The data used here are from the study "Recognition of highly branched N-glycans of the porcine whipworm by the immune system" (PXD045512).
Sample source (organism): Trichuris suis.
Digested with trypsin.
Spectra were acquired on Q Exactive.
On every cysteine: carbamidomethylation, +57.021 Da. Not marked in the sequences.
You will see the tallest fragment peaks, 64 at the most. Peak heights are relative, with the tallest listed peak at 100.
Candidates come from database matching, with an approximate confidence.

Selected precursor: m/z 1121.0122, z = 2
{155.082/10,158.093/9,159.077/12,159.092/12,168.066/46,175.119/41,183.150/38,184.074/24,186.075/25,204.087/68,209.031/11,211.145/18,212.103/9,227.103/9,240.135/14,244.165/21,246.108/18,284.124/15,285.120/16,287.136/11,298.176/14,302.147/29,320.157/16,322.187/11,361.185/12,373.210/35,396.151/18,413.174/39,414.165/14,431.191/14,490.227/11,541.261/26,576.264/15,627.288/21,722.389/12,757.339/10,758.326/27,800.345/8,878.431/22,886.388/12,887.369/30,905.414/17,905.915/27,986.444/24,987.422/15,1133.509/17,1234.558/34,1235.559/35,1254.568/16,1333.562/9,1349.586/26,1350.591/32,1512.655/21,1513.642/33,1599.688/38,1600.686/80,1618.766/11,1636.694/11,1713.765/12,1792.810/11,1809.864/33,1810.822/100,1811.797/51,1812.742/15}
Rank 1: SGTGQPISYDTFVEMHQ[+0.9840]ADR isolated at M+1
Reliability: high
PTMs: deamidation on Q17
Calculated mass: 2238.9852 Da
Source protein: Tyrosinase copper-binding domain-containing protein (M513_03173, A0A085N949)
Residues: 161-180
Precursor neutral mass: 2240.010 Da (M+1 peak)
What each peak is:
{155.082/10 ?,158.093/9 y1-NH3,159.077/12 ?,159.092/12 ?,168.066/46 ?,175.119/41 y1,183.150/38 ?,184.074/24 ?,186.075/25 ?,204.087/68 ?,209.031/11 ?,211.145/18 ?,212.103/9 ?,227.103/9 ?,240.135/14 ?,244.165/21 ?,246.108/18 b3,284.124/15 ?,285.120/16 b4-H2O,287.136/11 int(TGQ),298.176/14 int(PIS),302.147/29 ?,320.157/16 ?,322.187/11 ?,361.185/12 y3,373.210/35 ?,396.151/18 ?,413.174/39 ?,414.165/14 b5-NH3,431.191/14 b5,490.227/11 y4,541.261/26 ?,576.264/15 ?,627.288/21 y5,722.389/12 ?,757.339/10 ?,758.326/27 y6,800.345/8 y13 2+,878.431/22 ?,886.388/12 ?,887.369/30 y7,905.414/17 y15 2+,905.915/27 y15 2+ M+1,986.444/24 y8,987.422/15 ?,1133.509/17 y9,1234.558/34 y10,1235.559/35 y10 M+1,1254.568/16 b12,1333.562/9 ?,1349.586/26 y11,1350.591/32 y11 M+1,1512.655/21 y12,1513.642/33 ?,1599.688/38 y13,1600.686/80 y13 M+1,1618.766/11 ?,1636.694/11 ?,1713.765/12 ?,1792.810/11 y15-NH3,1809.864/33 ?,1810.822/100 ?,1811.797/51 ?,1812.742/15 ?}